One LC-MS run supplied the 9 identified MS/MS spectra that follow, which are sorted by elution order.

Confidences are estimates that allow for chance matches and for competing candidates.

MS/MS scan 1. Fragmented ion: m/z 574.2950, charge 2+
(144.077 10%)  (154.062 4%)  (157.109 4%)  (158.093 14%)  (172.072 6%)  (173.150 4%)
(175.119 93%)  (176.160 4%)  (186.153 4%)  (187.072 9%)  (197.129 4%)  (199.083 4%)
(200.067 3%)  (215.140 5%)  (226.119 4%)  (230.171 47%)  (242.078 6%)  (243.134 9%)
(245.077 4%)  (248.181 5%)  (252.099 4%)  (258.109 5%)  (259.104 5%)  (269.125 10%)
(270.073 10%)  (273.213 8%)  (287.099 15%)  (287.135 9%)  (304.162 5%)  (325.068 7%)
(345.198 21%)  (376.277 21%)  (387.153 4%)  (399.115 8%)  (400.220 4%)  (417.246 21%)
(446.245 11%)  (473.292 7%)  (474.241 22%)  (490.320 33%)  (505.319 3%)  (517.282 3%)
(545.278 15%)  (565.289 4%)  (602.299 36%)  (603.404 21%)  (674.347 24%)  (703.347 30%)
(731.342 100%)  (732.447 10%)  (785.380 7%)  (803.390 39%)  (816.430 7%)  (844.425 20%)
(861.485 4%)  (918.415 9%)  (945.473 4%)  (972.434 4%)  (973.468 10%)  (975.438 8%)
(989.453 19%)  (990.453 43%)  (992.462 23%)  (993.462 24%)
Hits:
  [TMT6plex]-DEAGEIER: 99%
Fragment assignments: 157.109 -> y1-H2O, 158.093 -> y1-NH3, 175.119 -> y1, 187.072 -> int. GE, 215.140 -> int. EI-CO, 230.171 -> tag ion, 243.134 -> int. EI, 258.109 -> int. EAG, 287.135 -> y2-NH3, 304.162 -> y2, 345.198 -> b1, 387.153 -> int. EAGE, 400.220 -> y3-NH3, 417.246 -> y3, 446.245 -> a2, 474.241 -> b2, 517.282 -> a3, 545.278 -> b3, 565.289 -> parent-H2O 2+, 602.299 -> b4, 674.347 -> y6, 703.347 -> a5, 731.342 -> b5, 785.380 -> y7-H2O, 803.390 -> y7, 816.430 -> a6, 844.425 -> b6, 945.473 -> a7, 973.468 -> b7

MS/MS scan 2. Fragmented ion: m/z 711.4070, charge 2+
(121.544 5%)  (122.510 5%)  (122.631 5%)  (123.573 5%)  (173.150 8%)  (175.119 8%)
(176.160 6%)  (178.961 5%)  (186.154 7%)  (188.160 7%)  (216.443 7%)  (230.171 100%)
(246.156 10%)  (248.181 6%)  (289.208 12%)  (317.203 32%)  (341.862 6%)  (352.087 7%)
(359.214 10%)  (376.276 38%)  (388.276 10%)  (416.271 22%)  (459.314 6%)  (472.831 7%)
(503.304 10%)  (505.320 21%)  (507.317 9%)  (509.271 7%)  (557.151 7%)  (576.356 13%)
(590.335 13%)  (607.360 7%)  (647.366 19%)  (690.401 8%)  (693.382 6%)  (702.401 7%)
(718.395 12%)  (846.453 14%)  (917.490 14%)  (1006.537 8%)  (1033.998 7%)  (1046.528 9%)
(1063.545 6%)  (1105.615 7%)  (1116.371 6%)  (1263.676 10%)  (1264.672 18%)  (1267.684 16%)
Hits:
  [TMT6plex]-SVSSQQAEK[TMT6plex]: 99%
Fragment assignments: 230.171 -> tag ion, 289.208 -> a1, 317.203 -> b1, 376.276 -> y1, 388.276 -> a2, 416.271 -> b2, 503.304 -> b3, 505.320 -> y2, 576.356 -> y3, 590.335 -> b4, 690.401 -> a5, 702.401 -> parent-H2O 2+, 718.395 -> b5, 846.453 -> b6, 917.490 -> b7, 1006.537 -> y7, 1046.528 -> b8, 1105.615 -> y8

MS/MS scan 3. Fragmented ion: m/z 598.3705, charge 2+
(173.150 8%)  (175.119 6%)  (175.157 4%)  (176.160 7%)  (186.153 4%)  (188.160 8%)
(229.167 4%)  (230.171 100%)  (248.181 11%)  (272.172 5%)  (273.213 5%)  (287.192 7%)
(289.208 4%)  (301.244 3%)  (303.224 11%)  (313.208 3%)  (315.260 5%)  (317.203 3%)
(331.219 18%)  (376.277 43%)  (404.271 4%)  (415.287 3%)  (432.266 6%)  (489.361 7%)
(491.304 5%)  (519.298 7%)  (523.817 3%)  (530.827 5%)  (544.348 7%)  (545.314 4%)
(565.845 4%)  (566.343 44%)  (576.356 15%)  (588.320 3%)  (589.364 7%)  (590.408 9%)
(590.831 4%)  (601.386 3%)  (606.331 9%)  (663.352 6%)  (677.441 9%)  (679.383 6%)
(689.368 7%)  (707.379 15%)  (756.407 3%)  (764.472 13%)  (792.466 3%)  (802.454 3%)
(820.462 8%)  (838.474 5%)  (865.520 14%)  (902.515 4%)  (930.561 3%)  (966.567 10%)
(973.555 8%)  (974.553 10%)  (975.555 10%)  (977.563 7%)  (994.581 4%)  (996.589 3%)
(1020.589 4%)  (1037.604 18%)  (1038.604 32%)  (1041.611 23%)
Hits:
  [TMT6plex]-TTSSTLK[TMT6plex]: 99%
Fragment assignments: 230.171 -> tag ion, 303.224 -> a1, 331.219 -> b1, 376.277 -> y1, 404.271 -> a2, 432.266 -> b2, 489.361 -> y2, 491.304 -> a3, 519.298 -> b3, 588.320 -> b4-H2O, 589.364 -> parent-H2O 2+, 590.408 -> y3, 606.331 -> b4, 677.441 -> y4, 679.383 -> a5, 689.368 -> b5-H2O, 707.379 -> b5, 764.472 -> y5, 792.466 -> a6, 802.454 -> b6-H2O, 820.462 -> b6, 865.520 -> y6

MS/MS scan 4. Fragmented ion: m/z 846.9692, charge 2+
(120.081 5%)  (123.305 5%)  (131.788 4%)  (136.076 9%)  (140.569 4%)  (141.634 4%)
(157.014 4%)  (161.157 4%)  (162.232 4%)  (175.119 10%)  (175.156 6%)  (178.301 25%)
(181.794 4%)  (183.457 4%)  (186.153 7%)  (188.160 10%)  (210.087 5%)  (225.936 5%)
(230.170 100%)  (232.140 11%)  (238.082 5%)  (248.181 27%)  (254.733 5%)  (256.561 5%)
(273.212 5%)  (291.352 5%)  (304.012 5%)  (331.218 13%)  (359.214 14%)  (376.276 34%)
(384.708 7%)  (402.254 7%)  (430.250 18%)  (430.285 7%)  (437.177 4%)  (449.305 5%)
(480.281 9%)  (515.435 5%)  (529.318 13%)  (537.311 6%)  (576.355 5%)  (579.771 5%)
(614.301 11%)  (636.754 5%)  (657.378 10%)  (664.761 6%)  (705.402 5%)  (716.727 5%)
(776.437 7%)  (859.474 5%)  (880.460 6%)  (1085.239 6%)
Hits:
  [TMT6plex]-EAVQLM[Oxidation]AEAEK[TMT6plex]: 99%
Fragment assignments: 230.170 -> tag ion, 331.218 -> a1, 359.214 -> b1, 376.276 -> y1, 402.254 -> a2, 430.250 -> b2, 529.318 -> b3, 576.355 -> y3, 657.378 -> b4, 705.402 -> y4, 776.437 -> y5, 859.474 -> y6-CH4SO

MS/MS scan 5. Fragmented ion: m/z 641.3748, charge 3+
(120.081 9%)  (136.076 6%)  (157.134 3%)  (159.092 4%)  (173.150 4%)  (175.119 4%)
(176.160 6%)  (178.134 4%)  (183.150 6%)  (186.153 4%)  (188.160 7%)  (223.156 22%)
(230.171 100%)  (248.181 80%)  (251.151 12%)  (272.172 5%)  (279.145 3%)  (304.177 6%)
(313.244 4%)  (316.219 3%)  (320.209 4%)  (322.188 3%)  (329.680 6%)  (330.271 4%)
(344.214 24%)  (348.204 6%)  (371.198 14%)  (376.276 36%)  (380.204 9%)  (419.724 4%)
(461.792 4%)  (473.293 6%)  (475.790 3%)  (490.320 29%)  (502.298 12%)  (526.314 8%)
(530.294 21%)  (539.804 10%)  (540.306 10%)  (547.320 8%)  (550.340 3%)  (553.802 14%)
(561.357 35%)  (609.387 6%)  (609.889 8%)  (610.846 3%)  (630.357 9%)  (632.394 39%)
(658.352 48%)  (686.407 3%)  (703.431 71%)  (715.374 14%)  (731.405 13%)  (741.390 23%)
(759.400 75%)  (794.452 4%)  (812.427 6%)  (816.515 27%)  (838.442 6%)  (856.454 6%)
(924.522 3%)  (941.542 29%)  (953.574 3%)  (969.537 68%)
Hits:
  [TMT6plex]-NWQTPLHIAAANK[TMT6plex]: 99%
Fragment assignments: 159.092 -> W immonium, 223.156 -> int. LH-CO, 230.171 -> tag ion, 251.151 -> int. LH, 316.219 -> a1, 322.188 -> int. HIA, 344.214 -> b1, 348.204 -> int. PLH, 376.276 -> y1, 473.293 -> y2-NH3, 490.320 -> y2, 502.298 -> a2, 530.294 -> b2, 553.802 -> b7 2+, 561.357 -> y3, 630.357 -> a3, 632.394 -> y4, 658.352 -> b3, 686.407 -> y5-NH3, 703.431 -> y5, 731.405 -> a4, 741.390 -> b4-H2O, 759.400 -> b4, 816.515 -> y6, 838.442 -> b5-H2O, 856.454 -> b5, 941.542 -> a6, 953.574 -> y7, 969.537 -> b6

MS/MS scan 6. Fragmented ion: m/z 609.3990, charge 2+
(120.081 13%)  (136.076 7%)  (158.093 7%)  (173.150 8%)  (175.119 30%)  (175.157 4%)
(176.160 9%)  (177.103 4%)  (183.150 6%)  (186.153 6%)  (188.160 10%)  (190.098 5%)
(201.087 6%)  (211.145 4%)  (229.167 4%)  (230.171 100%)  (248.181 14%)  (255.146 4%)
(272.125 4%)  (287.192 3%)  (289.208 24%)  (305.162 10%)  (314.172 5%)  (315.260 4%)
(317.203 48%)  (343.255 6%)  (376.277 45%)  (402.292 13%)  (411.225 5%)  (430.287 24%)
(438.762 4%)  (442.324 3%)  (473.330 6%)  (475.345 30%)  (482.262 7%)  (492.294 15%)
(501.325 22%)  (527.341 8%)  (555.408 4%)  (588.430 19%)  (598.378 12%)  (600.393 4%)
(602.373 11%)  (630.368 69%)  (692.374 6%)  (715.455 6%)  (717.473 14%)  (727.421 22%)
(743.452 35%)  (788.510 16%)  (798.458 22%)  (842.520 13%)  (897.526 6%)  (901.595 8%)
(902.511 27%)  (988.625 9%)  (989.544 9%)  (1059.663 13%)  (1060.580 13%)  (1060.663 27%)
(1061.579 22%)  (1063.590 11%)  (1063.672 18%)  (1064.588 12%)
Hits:
  [TMT6plex]-SLAEIVK[TMT6plex]: 99%
Fragment assignments: 201.087 -> int. AE, 230.171 -> tag ion, 289.208 -> a1, 314.172 -> int. LAE, 317.203 -> b1, 376.277 -> y1, 402.292 -> a2, 430.287 -> b2, 473.330 -> a3, 475.345 -> y2, 501.325 -> b3, 588.430 -> y3, 600.393 -> parent-H2O 2+, 602.373 -> a4, 630.368 -> b4, 715.455 -> a5, 717.473 -> y4, 743.452 -> b5, 788.510 -> y5, 842.520 -> b6, 901.595 -> y6
Probable second peptide in the scan: [TMT6plex]-SPIAEAVFR/2 at m/z 609.86, with 175.119 -> y1, 492.294 -> y4, 527.341 -> b3, 598.378 -> b4, 692.374 -> y6, 727.421 -> b5, 798.458 -> b6, 897.526 -> b7, 902.511 -> y8

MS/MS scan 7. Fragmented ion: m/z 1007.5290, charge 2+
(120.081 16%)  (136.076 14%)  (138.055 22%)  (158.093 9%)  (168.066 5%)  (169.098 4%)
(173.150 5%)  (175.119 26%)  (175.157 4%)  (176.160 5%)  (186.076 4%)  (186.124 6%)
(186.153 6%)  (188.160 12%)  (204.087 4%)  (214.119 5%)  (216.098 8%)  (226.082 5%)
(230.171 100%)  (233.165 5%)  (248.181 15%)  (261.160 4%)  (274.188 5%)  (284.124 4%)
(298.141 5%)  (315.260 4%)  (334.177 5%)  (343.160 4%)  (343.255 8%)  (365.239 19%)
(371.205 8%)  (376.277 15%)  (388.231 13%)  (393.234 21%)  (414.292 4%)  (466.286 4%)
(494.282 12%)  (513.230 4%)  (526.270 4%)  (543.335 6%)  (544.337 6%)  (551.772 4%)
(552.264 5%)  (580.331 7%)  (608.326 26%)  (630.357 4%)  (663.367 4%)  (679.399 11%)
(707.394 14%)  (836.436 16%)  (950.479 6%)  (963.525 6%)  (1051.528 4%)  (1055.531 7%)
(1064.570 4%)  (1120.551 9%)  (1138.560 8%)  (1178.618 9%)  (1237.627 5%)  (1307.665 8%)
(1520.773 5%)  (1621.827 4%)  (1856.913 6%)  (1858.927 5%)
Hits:
  [TMT6plex]-YTNVENTSVFLENVR: 99%
Fragment assignments: 120.081 -> F immonium, 136.076 -> Y immonium, 158.093 -> y1-NH3, 175.119 -> y1, 186.124 -> int. NV-CO, 214.119 -> int. NV, 216.098 -> int. TN, 230.171 -> tag ion, 233.165 -> int. FL-CO, 261.160 -> int. FL, 274.188 -> y2, 334.177 -> int. SVF, 343.160 -> int. NVE, 365.239 -> a1, 371.205 -> y3-NH3, 388.231 -> y3, 393.234 -> b1, 466.286 -> a2, 494.282 -> b2, 580.331 -> a3, 608.326 -> b3, 630.357 -> y5, 679.399 -> a4, 707.394 -> b4, 836.436 -> b5, 950.479 -> b6, 963.525 -> y8, 1051.528 -> b7, 1064.570 -> y9, 1120.551 -> b8-H2O, 1138.560 -> b8, 1178.618 -> y10, 1237.627 -> b9, 1307.665 -> y11, 1520.773 -> y13, 1621.827 -> y14

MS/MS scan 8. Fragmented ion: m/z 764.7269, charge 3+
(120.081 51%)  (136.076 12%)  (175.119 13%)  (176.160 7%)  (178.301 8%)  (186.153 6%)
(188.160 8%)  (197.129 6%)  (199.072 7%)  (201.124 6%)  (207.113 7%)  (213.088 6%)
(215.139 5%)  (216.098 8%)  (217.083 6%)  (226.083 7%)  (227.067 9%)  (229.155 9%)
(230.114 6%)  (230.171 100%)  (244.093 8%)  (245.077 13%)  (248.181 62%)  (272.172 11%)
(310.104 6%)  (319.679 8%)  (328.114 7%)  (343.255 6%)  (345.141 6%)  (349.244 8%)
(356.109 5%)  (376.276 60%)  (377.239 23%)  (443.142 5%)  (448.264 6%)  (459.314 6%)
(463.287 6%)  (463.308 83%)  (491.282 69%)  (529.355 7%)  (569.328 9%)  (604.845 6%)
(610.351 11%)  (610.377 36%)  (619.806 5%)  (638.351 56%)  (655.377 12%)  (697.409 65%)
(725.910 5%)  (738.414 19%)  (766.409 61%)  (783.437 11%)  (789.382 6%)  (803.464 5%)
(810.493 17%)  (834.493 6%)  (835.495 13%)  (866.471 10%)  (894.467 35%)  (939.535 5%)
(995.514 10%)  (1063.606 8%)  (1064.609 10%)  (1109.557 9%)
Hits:
  [TMT6plex]-FNFQQTNEDELSFSK[TMT6plex]: 99%
Fragment assignments: 120.081 -> F immonium, 201.124 -> int. LS, 216.098 -> int. TN, 217.083 -> int. ED-CO, 226.083 -> int. NE-H2O, 227.067 -> int. ED-H2O, 230.114 -> int. QT, 230.171 -> tag ion, 244.093 -> int. NE, 245.077 -> int. ED, 345.141 -> int. TNE, 349.244 -> a1, 376.276 -> y1, 377.239 -> b1, 463.287 -> a2, 463.308 -> y2, 491.282 -> b2, 610.351 -> a3, 610.377 -> y3, 638.351 -> b3, 697.409 -> y4, 738.414 -> a4, 766.409 -> b4, 810.493 -> y5, 866.471 -> a5, 894.467 -> b5, 939.535 -> y6, 995.514 -> b6, 1109.557 -> b7

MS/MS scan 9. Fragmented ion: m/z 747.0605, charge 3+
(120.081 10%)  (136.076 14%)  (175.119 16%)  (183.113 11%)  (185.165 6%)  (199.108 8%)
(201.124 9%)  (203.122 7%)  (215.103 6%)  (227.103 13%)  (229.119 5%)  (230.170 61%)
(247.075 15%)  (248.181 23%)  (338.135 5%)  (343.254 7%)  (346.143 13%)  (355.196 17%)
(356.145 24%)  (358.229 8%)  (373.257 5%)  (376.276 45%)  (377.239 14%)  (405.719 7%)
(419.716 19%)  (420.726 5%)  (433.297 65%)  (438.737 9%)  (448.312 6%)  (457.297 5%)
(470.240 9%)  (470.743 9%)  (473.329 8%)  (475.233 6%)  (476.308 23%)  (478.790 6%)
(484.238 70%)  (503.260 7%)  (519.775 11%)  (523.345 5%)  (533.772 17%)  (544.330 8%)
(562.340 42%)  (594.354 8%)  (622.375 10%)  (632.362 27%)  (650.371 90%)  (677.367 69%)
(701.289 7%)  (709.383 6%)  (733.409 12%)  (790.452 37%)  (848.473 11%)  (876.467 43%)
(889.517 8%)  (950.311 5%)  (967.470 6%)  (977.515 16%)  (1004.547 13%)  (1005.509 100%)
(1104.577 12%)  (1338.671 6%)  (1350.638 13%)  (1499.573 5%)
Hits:
  [TMT6plex]-FVSSPEEVMDVIDEGK[TMT6plex]: 99%
Fragment assignments: 120.081 -> F immonium, 199.108 -> int. PE-CO, 201.124 -> int. EV-CO, 215.103 -> int. DV, 227.103 -> int. PE, 229.119 -> int. EV, 230.170 -> tag ion, 247.075 -> int. MD, 338.135 -> int. PEE-H2O, 346.143 -> int. VMD, 356.145 -> int. PEE, 376.276 -> y1, 377.239 -> b1, 433.297 -> y2, 448.312 -> a2, 476.308 -> b2, 544.330 -> y3-H2O, 562.340 -> y3, 622.375 -> a4, 632.362 -> b4-H2O, 650.371 -> b4, 677.367 -> y4, 790.452 -> y5, 848.473 -> a6, 876.467 -> b6, 889.517 -> y6, 977.515 -> a7, 1004.547 -> y7, 1005.509 -> b7, 1104.577 -> b8, 1350.638 -> b10

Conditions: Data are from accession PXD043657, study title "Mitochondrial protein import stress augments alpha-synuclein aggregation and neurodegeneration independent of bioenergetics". Species: Mus musculus. Experimental condition: material: spinal cord, Triton X-100 insoluble fraction; extract: 0.5% Triton X-100 insoluble fraction. Peptides were generated by digestion with trypsin. Recorded on Orbitrap Fusion Lumos.